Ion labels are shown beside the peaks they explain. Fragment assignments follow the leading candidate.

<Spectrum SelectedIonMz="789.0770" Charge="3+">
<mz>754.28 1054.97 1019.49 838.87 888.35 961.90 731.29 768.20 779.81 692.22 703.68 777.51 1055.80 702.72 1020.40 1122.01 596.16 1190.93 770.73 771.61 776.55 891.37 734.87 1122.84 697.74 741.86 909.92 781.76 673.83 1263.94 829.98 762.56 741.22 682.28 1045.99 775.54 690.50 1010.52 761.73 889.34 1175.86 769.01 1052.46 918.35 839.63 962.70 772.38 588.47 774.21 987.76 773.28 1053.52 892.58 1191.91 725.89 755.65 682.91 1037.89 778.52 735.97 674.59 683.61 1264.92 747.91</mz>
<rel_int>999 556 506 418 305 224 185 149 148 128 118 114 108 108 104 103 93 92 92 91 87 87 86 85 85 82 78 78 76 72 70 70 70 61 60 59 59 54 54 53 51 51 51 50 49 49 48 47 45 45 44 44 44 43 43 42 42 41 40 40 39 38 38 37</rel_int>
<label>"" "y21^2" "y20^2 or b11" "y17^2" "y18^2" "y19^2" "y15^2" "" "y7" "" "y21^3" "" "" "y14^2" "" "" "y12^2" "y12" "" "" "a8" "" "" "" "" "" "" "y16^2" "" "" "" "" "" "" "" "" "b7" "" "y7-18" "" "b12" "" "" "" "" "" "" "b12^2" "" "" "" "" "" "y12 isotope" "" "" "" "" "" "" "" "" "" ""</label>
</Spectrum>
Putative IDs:
  SGIADM(+15.99)VNTGGRPGGSITASLFLK [0.99]
Mods: oxidation on M6; Error: -0.7 ppm; Cleavages seen: 9 of 23; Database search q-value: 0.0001; Residues whose order the peaks leave open: S1-I3, A4-D5, G11-R12, P13-I17, T18-K24

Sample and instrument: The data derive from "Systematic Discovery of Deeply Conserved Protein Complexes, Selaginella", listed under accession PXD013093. The sample was taken from Selaginella moellendorffii. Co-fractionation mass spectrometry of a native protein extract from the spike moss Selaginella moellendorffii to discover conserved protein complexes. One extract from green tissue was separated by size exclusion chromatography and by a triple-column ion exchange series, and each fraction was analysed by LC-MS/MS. Proteins were subjected to digestion with trypsin. The mass spectrometer used for acquisition was Orbitrap Fusion Lumos. Low-resolution MS/MS; allow 0.5 m/z on fragment masses.